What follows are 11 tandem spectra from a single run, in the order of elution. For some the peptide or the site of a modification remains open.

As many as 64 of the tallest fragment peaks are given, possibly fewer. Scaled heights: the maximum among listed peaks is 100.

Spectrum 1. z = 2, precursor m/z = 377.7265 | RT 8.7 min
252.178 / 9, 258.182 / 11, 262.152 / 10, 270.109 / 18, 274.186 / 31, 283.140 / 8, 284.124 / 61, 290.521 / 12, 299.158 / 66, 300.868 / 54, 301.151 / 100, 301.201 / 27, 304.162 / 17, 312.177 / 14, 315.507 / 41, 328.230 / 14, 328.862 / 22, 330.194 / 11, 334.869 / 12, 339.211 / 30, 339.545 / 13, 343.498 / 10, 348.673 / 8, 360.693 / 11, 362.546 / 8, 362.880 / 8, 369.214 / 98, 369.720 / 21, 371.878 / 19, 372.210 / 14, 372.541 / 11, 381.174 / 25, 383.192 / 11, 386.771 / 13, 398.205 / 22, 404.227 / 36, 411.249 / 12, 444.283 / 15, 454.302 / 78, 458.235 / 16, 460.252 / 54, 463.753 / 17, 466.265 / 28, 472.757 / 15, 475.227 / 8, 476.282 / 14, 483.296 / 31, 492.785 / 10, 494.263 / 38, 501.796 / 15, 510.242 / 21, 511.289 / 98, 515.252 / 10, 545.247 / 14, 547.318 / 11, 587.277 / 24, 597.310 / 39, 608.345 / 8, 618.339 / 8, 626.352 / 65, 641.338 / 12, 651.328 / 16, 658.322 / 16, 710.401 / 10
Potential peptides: {"KGDPIPK": "80%"}
Identified fragments: 270.109 int(GDP) | 283.140 b3-H2O | 284.124 b3-NH3 | 301.151 b3 | 369.214 prec-NH3++ | 381.174 b4-NH3 | 383.192 int(GDPI) | 398.205 b4 | 454.302 y4 | 483.296 a5 | 494.263 b5-NH3 | 511.289 b5 | 608.345 b6 | 626.352 y6
Further peaks fit a co-eluting peptide: RTAEEAVTTR [z=3] - 458.235 b4 | 476.282 y4 | 547.318 y5 | 587.277 b5 | 658.322 b6

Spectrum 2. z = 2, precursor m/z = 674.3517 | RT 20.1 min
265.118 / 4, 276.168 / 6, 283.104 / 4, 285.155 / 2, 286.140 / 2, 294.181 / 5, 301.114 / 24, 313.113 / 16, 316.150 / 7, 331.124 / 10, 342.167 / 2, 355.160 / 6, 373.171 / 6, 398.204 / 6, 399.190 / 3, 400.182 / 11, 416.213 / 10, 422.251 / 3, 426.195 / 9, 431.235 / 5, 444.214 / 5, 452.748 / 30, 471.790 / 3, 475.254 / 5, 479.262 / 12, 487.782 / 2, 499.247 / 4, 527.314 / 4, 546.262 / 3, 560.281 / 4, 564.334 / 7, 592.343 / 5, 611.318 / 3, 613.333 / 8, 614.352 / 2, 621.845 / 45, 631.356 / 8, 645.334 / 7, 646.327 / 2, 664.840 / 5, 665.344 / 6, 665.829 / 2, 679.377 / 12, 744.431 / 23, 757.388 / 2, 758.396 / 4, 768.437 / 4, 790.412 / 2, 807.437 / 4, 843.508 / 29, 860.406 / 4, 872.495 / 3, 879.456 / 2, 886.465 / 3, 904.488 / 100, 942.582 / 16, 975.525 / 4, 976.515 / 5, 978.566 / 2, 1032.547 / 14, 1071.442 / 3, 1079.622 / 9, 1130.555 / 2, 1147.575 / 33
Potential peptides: {"SIDGAPQSLGQFK": "99%"}
Identified fragments: 276.168 y2-H2O | 286.140 int(IDG) | 294.181 y2 | 316.150 b3 | 355.160 b4-H2O | 373.171 b4 | 416.213 a5 | 426.195 b5-H2O | 444.214 b5 | 452.748 y8++ | 479.262 y4 | 592.343 y5 | 611.318 int(PQSLGQ) | 665.344 prec-H2O++ | 665.829 prec-NH3++ | 679.377 y6 | 790.412 y7-NH3 | 807.437 y7 | 904.488 y8 | 975.525 y9 | 1032.547 y10 | 1130.555 y11-NH3 | 1147.575 y11

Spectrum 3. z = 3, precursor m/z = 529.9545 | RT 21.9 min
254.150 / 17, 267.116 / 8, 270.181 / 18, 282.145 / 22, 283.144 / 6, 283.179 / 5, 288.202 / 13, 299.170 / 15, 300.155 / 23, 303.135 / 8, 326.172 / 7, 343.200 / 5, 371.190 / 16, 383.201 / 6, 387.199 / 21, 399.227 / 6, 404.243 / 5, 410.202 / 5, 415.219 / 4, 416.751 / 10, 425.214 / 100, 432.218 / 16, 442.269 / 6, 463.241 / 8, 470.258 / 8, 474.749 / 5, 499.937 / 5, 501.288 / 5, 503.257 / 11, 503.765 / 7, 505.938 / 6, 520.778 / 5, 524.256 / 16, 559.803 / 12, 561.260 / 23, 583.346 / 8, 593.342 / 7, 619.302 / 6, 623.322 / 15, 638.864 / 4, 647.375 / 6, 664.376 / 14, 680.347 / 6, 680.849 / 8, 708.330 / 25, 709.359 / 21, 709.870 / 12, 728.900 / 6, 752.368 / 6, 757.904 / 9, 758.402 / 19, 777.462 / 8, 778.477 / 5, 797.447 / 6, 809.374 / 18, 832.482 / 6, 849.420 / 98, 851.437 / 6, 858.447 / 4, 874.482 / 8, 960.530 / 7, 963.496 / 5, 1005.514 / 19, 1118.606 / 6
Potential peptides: {"AVAEVLGVPEVHPDR": "99%"}
Identified fragments: 254.150 int(GVP) | 270.181 int(VLG) | 282.145 int(VAE-H2O) | 300.155 int(VAE) | 326.172 int(VPE) | 343.200 a4 | 371.190 b4 | 387.199 y3 | 425.214 y7++ | 470.258 b5 | 474.749 y8++ | 503.257 y9++ | 524.256 y4 | 559.803 y10++ | 583.346 b6 | 623.322 y5 | 752.368 y6 | 849.420 y7 | 1005.514 y9 | 1118.606 y10

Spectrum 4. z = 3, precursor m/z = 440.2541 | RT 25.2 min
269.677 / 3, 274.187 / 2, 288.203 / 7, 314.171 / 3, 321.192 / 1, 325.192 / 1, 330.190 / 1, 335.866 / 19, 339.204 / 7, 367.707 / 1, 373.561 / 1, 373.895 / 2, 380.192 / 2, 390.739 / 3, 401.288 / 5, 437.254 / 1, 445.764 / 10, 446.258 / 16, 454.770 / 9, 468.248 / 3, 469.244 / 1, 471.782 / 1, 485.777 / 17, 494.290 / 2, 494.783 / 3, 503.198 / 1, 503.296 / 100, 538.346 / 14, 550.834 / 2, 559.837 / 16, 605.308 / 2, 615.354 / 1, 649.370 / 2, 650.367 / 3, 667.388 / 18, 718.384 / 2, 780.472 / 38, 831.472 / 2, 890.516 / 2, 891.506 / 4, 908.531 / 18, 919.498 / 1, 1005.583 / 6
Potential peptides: {"AELPQLEHIIR": "99%"}
Identified fragments: 269.677 y4++ | 288.203 y2 | 314.171 b3 | 325.192 y5-H2O++ | 335.866 y8+++ | 339.204 int(LPQ) | 373.561 y9+++ | 380.192 int(LEH) | 390.739 y6++ | 401.288 y3 | 445.764 y7-H2O++ | 446.258 y7-NH3++ | 454.770 y7++ | 468.248 int(ELPQ) | 494.290 y8-H2O++ | 494.783 y8-NH3++ | 503.296 y8++ | 538.346 y4 | 550.834 y9-H2O++ | 559.837 y9++ | 605.308 int(PQLEH) | 615.354 y10-H2O++ | 650.367 y5-NH3 | 667.388 y5 | 718.384 int(PQLEHI) | 780.472 y6 | 890.516 y7-H2O | 891.506 y7-NH3 | 908.531 y7 | 1005.583 y8

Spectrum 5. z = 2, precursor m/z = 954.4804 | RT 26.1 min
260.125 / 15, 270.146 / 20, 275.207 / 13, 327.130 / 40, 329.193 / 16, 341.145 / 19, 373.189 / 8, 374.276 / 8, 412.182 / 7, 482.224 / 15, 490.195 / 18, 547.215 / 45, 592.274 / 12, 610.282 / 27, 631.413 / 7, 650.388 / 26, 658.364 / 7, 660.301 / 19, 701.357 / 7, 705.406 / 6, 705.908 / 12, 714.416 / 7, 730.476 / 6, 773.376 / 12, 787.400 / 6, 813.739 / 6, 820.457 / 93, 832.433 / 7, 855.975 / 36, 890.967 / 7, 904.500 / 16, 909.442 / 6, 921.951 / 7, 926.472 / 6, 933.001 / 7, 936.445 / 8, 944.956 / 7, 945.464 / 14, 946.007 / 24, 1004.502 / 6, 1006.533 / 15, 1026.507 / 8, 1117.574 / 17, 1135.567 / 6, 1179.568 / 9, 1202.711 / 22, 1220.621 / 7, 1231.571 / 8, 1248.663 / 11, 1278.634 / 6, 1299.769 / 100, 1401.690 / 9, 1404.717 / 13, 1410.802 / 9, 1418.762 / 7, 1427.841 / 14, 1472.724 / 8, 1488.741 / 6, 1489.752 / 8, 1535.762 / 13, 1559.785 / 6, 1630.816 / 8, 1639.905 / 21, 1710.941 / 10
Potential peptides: {"MIQMTSVLDVADNSGAKK": "90%"}
Identified fragments: 275.207 y2 | 373.189 b3 | 701.357 y7-H2O | 773.376 b7-H2O | 832.433 y16++ | 945.464 prec-H2O++ | 1004.502 y10 | 1117.574 y11 | 1404.717 y14 | 1535.762 y15
Further peaks fit a co-eluting peptide: TPAPDQPPFVEVGSIVKK [z=2] - 270.146 b3 | 374.276 y3 | 482.224 b5 | 610.282 b6 | 631.413 y6 | 730.476 y7 | 1179.568 b11 | 1202.711 y11 | 1278.634 b12 | 1299.769 y12 | 1639.905 y15 | 1710.941 y16

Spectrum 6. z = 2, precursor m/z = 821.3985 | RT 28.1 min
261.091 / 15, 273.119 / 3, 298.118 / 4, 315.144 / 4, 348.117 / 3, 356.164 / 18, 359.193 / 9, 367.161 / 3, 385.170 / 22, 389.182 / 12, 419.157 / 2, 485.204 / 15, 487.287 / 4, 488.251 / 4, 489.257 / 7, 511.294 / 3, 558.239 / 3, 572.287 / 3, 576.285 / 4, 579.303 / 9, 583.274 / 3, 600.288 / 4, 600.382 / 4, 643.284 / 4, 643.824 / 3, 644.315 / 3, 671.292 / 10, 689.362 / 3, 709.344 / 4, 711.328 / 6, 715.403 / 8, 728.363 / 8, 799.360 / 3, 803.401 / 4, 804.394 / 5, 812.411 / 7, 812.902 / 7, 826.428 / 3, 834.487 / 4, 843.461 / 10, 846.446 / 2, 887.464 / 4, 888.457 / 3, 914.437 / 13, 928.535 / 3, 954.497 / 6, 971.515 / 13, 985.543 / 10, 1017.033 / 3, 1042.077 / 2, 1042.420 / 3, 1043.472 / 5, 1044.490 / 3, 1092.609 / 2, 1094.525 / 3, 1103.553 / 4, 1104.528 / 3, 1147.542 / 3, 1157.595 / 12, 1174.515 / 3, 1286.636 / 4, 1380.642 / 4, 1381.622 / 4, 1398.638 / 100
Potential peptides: {"[Gln->pyro-Glu]-QLMEWQQDLKDPK": "99%"}
Identified fragments: 261.091 int(ME) | 315.144 int(WQ) | 356.164 b3 | 359.193 y3 | 485.204 b4 | 487.287 y4 | 579.303 y9++ | 643.824 y10++ | 671.292 b5 | 709.344 y11++ | 715.403 y6 | 826.428 y7-NH3 | 843.461 y7 | 954.497 y8-NH3 | 971.515 y8 | 1042.420 b8 | 1157.595 y9 | 1286.636 y10 | 1380.642 b11-H2O | 1381.622 b11-NH3 | 1398.638 b11

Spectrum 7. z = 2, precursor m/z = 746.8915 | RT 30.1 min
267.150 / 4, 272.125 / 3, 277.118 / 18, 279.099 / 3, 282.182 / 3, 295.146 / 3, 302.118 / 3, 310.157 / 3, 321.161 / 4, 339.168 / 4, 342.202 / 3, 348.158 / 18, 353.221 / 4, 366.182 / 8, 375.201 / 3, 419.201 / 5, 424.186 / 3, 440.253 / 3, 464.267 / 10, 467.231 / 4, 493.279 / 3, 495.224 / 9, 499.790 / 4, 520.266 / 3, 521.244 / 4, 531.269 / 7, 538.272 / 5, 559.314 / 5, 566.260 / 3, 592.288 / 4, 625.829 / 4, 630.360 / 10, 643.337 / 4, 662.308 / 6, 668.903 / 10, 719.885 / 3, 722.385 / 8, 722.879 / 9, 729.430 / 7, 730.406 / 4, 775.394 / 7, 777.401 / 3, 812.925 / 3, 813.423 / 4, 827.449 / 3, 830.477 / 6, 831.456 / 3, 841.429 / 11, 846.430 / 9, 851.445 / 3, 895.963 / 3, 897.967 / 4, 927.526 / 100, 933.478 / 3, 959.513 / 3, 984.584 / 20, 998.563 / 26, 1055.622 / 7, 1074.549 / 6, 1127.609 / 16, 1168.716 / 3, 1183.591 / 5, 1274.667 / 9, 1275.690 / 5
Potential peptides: {"AFFEAPTVAALAER": "99%"}
Identified fragments: 267.150 int(FF-CO) | 277.118 int(FE) | 295.146 int(FF) | 348.158 int(FEA) | 366.182 b3 | 375.201 y3 | 424.186 int(FFE) | 440.253 int(PTVAA) | 464.267 y9++ | 467.231 a4 | 495.224 b4 | 499.790 y10++ | 559.314 y5 | 566.260 b5 | 630.360 y6 | 729.430 y7 | 830.477 y8 | 927.526 y9 | 998.563 y10 | 1127.609 y11 | 1274.667 y12

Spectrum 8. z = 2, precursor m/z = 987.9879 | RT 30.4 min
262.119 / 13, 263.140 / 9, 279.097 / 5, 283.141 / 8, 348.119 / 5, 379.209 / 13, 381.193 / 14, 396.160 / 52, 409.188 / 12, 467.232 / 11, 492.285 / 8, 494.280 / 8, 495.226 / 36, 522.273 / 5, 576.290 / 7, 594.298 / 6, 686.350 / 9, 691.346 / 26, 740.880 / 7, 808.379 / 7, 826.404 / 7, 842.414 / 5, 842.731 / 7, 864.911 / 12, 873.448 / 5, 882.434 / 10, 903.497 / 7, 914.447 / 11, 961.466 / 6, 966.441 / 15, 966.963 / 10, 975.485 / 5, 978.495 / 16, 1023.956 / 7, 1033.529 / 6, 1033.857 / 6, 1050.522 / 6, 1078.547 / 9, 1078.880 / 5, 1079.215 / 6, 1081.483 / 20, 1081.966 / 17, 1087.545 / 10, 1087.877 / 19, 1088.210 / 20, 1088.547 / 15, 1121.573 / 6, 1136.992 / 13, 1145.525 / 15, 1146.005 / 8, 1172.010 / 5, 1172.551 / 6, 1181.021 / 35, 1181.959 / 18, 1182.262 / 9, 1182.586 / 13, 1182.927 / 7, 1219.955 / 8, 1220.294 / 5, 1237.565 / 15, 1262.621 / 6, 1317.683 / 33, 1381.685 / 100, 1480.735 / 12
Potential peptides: {"TMYVVPYAM[Oxidation]GPIGSPFTK": "90%"}
Identified fragments: 396.160 b3 | 467.232 a4 | 492.285 y4 | 495.226 b4 | 576.290 b5-H2O | 594.298 b5 | 691.346 b6 | 740.880 y14++ | 903.497 y9 | 1050.522 y10 | 1121.573 y11 | 1317.683 y13-CH4SO | 1381.685 y13 | 1480.735 y14

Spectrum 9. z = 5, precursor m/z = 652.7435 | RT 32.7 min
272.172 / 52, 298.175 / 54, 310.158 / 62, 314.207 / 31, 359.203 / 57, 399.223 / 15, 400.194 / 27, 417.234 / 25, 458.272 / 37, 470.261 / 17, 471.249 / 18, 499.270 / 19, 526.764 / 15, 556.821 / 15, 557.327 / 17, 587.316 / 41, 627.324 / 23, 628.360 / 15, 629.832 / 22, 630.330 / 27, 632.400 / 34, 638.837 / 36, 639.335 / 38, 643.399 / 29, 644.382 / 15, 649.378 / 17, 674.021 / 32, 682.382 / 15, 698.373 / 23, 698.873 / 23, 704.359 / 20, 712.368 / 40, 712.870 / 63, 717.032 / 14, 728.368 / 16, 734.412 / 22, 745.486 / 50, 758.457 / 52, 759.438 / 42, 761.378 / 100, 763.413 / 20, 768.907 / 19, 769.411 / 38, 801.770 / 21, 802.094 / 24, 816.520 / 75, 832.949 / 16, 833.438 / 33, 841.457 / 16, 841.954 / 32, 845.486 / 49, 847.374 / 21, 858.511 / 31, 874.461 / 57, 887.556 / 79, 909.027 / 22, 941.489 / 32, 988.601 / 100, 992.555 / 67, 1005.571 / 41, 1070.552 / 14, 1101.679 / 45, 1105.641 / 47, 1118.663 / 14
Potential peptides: {"VYHVQTEDSGVNNPHIITHLFVGGNILASK": "90%"}
Identified fragments: 400.194 b3 | 499.270 b4 | 627.324 b5 | 628.360 y12++ | 682.382 y19+++ | 728.368 b6 | 734.412 y21+++ | 759.438 y8 | 763.413 y22+++ | 801.770 y23+++ | 858.511 y9 | 909.027 y17++ | 1005.571 y10 | 1118.663 y11

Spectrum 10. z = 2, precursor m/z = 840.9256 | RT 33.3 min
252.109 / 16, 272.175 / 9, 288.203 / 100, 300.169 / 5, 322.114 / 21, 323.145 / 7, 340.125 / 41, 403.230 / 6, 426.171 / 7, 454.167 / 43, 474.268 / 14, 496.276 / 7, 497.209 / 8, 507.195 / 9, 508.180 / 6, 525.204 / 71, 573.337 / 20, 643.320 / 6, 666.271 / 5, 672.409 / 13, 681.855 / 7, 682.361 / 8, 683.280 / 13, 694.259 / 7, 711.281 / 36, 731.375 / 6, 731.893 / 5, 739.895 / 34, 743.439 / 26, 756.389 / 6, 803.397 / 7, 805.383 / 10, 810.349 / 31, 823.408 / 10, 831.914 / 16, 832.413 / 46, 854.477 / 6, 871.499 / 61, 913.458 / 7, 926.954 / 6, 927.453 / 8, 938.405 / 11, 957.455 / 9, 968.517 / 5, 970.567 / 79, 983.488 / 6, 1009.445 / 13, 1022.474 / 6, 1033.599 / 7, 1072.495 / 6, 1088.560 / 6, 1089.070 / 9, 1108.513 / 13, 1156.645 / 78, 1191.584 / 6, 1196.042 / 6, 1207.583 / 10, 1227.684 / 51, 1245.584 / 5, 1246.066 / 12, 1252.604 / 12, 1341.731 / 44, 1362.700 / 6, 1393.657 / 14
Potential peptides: {"SDHNAWVQAVVADLR": "99%"}
Identified fragments: 252.109 int(HN) | 288.203 y2 | 322.114 b3-H2O | 323.145 int(HNA) | 340.125 b3 | 403.230 y3 | 426.171 a4 | 454.167 b4 | 474.268 y4 | 497.209 a5 | 507.195 b5-H2O | 508.180 b5-NH3 | 525.204 b5 | 573.337 y5 | 672.409 y6 | 694.259 b6-NH3 | 711.281 b6 | 731.375 y13-NH3++ | 739.895 y13++ | 743.439 y7 | 810.349 b7 | 831.914 prec-H2O++ | 832.413 prec-NH3++ | 854.477 y8-NH3 | 871.499 y8 | 938.405 b8 | 970.567 y9 | 1009.445 b9 | 1108.513 b10 | 1156.645 y10 | 1207.583 b11 | 1227.684 y11 | 1341.731 y12 | 1393.657 b13

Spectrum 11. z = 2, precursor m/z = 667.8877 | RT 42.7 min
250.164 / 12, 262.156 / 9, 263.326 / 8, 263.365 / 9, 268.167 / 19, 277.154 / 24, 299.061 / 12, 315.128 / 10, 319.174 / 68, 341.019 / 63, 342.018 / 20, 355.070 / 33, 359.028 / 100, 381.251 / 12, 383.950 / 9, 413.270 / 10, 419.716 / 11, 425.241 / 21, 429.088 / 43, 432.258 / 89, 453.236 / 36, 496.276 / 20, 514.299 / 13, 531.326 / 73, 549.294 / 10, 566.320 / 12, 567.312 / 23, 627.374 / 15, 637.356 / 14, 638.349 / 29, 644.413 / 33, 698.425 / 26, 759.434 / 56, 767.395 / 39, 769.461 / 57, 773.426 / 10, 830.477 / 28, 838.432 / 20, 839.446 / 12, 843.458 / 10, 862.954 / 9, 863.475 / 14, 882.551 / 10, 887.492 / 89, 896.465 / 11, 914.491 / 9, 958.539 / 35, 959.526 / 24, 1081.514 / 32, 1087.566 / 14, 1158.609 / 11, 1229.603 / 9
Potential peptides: {"[Gln->pyro-Glu]-QLDLLAALAAQPK": "90%"}
Identified fragments: 425.241 a4 | 453.236 b4 | 514.299 y5 | 549.294 b5-NH3 | 566.320 b5 | 627.374 y6 | 637.356 b6 | 698.425 y7 | 769.461 y8 | 882.551 y9
Further peaks fit a co-eluting peptide: YLPGILDAAEAGADLVLGSR [z=3] - 277.154 b2 | 319.174 y3 | 432.258 y4 | 531.326 y5 | 644.413 y6 | 759.434 y7 | 830.477 y8 | 843.458 b8 | 887.492 y9 | 958.539 y10 | 1158.609 y12

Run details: The sample was prepared from Myxococcus xanthus. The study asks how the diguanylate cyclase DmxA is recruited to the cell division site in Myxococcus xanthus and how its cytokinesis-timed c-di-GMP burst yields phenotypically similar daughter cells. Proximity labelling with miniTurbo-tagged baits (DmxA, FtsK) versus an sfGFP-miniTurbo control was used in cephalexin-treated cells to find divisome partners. Sample conditions: material: cells; treatment: biotin 100 µM and cephalexin 35 µg/ml; time: 4 h; medium: 1% CTT liquid medium; extract: streptavidin enrichment of biotinylated proteins, on-bead tryptic digest. Digested with trypsin. MS2 spectra: HCD, acquired on Orbitrap Exploris 480.